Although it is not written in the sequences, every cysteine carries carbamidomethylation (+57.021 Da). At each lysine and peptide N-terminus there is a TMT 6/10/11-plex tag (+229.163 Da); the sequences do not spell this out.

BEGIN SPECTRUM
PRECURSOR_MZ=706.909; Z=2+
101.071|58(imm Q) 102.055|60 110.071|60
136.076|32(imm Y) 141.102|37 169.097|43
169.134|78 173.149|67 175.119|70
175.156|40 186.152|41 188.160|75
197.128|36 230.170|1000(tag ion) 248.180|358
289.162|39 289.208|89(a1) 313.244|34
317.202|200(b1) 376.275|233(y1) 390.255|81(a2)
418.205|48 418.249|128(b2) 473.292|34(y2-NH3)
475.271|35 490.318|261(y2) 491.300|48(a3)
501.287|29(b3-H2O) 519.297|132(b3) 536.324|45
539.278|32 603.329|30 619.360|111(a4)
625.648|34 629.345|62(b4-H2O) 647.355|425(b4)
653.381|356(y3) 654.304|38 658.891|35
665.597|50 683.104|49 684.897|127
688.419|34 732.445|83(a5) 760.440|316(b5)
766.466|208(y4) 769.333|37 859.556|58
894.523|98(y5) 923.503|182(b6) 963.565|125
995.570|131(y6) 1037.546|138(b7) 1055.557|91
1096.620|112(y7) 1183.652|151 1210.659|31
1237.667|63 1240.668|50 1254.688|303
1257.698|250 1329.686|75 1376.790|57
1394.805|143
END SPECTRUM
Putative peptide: STTQLYNK, almost certain, 99%
Mods: only the fixed ones
Bonds covered: 7 of 7
Measured neutral mass: 1411.803 Da
Order not shown by the fragments: none

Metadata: Source species: Staphylococcus aureus. The peptides result from digestion with trypsin. Spectra from Q Exactive.